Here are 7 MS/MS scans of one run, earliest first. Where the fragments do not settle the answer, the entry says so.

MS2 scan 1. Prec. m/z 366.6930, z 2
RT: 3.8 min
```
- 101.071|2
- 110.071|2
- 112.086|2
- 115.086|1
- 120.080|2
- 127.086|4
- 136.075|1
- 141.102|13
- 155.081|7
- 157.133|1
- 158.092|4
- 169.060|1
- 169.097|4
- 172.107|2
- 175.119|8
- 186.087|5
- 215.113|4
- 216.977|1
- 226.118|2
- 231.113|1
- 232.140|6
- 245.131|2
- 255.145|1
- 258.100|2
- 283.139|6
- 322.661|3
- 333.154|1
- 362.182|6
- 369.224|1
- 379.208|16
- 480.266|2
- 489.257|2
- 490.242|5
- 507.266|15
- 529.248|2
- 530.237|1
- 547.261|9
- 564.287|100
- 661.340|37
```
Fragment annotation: no ion series assigned
Peptide candidates: unknown
Neutral mass: 731.371 Da

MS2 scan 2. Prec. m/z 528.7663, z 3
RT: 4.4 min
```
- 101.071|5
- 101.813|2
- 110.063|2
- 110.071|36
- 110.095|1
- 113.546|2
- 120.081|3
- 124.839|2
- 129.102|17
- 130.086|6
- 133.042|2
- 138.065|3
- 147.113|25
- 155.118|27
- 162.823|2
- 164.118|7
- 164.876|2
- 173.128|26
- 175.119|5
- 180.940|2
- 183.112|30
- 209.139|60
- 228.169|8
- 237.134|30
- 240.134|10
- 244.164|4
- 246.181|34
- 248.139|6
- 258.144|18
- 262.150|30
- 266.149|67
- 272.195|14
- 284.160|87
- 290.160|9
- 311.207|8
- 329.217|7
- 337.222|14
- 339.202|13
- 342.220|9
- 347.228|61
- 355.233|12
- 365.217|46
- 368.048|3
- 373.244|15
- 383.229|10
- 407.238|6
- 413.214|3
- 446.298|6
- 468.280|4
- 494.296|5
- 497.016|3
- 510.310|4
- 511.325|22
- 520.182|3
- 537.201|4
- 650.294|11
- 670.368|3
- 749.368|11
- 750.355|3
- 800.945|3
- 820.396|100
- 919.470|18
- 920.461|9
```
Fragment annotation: no ion series assigned
Peptide candidates: no reliable match
Neutral mass: 1583.277 Da

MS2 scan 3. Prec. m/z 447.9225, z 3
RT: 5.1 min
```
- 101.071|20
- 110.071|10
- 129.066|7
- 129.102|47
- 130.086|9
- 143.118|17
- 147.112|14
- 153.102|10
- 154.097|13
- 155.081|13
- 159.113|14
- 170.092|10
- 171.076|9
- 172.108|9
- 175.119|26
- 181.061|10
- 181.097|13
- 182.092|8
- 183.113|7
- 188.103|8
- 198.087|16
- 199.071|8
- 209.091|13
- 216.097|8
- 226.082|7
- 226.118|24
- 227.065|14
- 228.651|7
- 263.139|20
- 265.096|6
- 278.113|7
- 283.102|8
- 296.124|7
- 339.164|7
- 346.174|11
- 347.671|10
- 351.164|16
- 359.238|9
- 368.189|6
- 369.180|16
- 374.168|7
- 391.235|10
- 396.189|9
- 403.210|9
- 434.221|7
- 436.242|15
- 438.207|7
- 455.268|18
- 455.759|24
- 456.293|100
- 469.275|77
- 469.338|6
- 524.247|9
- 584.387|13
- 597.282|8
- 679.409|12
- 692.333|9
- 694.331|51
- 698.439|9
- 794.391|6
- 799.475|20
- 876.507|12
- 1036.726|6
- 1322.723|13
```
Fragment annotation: no ion series assigned
Peptide candidates: none found
Neutral mass: 1340.746 Da

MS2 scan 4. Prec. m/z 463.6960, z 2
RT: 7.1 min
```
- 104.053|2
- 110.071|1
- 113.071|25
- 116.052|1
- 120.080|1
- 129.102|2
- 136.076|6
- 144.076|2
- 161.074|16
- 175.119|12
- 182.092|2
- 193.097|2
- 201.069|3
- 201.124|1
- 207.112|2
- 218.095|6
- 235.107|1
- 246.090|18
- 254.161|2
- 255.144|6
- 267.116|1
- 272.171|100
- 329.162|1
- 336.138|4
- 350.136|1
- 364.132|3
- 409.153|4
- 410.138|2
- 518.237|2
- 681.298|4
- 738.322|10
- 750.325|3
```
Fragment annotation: no ion series assigned
Peptide candidates: unassigned
Neutral mass: 925.377 Da

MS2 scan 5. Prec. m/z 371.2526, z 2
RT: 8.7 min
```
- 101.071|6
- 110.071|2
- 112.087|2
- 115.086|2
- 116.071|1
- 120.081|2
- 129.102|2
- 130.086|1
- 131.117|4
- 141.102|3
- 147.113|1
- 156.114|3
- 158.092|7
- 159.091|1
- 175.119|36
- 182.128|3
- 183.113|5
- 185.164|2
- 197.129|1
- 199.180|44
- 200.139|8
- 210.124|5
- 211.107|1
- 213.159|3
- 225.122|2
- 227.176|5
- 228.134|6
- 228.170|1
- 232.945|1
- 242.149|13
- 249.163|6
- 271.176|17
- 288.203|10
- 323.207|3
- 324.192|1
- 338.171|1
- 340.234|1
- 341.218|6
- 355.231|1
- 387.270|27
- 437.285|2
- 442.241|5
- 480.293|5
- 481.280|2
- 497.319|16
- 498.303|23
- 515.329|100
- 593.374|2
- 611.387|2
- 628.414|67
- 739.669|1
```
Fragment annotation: {"175.119": "y1 +R", "288.203": "y2 +L", "387.270": "y3 +V", "515.329": "y5 +AG", "628.414": "y6 +L", "227.176": "b2 +LL", "355.231": "b4 +AG", "158.092": "y1-NH3", "271.176": "y2-NH3", "498.303": "y5-NH3", "611.387": "y6-NH3", "199.180": "a2", "185.164": "internal VL-CO", "213.159": "internal VL", "228.134": "internal AGV", "242.149": "internal LAG", "341.218": "internal LAGV", "112.087": "immonium R-NH3"}
Peptide candidates:
* LLAGVLR | 35%
* LIAGVIR | 35%
* another sequence or form | 30%
Neutral mass: 740.491 Da

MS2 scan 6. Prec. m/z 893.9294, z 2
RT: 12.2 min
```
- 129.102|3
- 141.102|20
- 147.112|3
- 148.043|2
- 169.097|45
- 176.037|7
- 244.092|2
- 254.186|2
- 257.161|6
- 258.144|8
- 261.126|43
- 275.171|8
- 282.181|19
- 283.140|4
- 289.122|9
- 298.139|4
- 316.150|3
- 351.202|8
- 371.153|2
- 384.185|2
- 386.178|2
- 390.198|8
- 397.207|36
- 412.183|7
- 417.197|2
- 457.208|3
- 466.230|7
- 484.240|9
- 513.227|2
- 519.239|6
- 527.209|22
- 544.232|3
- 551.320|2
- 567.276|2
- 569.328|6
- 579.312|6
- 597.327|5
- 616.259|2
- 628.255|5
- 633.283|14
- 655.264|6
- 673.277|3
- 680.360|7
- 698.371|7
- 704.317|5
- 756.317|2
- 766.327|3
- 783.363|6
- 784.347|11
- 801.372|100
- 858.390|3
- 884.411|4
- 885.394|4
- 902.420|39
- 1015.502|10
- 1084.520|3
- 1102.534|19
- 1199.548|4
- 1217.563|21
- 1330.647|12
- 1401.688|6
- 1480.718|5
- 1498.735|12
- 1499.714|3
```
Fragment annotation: no ion series assigned
Peptide candidates: unassigned
Neutral mass: 1785.844 Da

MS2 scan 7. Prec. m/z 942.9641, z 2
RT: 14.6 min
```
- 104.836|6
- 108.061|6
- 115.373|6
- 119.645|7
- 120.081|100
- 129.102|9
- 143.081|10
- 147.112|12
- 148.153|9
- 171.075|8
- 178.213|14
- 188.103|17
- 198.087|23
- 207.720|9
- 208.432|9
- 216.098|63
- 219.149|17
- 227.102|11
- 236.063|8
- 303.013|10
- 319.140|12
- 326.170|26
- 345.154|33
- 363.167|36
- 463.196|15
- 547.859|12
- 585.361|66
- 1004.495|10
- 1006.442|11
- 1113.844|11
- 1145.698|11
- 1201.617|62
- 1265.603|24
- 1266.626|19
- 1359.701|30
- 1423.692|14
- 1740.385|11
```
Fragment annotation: no ion series assigned
Peptide candidates: no reliable match
Neutral mass: 1883.914 Da

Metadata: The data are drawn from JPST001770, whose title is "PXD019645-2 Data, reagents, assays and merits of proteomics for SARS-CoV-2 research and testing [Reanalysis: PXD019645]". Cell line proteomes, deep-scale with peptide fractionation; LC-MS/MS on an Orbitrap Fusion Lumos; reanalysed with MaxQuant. Digest: trypsin. Spectra from Orbitrap Fusion Lumos.